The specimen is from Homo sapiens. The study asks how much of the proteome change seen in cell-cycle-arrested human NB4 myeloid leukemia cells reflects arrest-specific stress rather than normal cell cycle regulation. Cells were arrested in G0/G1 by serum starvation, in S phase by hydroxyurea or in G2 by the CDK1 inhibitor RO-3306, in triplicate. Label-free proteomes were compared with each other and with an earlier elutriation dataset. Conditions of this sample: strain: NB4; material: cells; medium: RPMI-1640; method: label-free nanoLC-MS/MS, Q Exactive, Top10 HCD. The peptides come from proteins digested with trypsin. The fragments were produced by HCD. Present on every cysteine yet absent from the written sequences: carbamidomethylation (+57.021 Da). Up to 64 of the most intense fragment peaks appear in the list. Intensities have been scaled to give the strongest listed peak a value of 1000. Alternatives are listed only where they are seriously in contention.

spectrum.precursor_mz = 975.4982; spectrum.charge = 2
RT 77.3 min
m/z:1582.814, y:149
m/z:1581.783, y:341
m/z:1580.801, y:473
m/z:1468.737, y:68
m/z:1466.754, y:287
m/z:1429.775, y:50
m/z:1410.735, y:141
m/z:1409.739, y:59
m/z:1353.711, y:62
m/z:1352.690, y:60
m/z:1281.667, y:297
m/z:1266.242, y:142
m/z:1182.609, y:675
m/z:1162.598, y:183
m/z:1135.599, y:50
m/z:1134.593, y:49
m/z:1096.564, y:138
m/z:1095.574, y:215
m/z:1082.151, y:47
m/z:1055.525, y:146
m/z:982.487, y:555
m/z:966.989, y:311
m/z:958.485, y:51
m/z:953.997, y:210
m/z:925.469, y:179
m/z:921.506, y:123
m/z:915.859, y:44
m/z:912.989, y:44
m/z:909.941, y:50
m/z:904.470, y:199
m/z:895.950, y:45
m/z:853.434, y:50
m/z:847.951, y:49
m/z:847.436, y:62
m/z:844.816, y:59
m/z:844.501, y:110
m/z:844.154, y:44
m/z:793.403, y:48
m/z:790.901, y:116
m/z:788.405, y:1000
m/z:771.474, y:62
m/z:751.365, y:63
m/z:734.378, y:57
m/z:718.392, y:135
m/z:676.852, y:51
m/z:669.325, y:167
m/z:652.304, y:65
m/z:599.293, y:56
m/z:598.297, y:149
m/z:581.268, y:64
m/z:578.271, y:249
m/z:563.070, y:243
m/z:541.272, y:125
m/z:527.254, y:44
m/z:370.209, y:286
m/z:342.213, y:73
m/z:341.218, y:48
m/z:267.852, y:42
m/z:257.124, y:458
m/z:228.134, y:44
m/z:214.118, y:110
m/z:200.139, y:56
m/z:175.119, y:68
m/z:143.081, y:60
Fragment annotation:
b1	143.081
y1	175.119
internal NI-CO	200.139
internal NI	228.134
b2	257.124
a3	342.213
b3	370.209
b5	541.272
y6	578.271
b6-NH3	581.268
b6	598.297
b7-NH3	652.304
b7	669.325
y14^2+	676.852
b8-NH3	751.365
y8	788.405
y17^2+	790.901
y18^2+	847.436
y19-NH3^2+	895.950
y19^2+	904.470
y9	925.469
precursor-NH3^2+	966.989
y10	982.487
y11	1095.574
a12	1134.593
a12 isotope	1135.599
b12	1162.598
y12	1182.609
y13	1281.667
y14	1352.690
y15	1409.739
b15	1429.775
y16	1466.754
y17	1580.801
What it could be:
#1 [Carbamyl]-VNINGGAVSLGHPIGMSGAR [confident, 99%]
Chemical formula: C81H136N28O26S
Monoisotopic mass: 1948.9901 Da
Precursor mass error: -4.2 ppm
Share of listed intensity explained: 70%
Backbone bonds with an ion: 15 of 19
From protein: Acetyl-CoA acetyltransferase, mitochondrial (ACAT1, P24752)
Observed mass: 1948.982 Da
Residues whose order the peaks leave open: P13-I14, M16-A19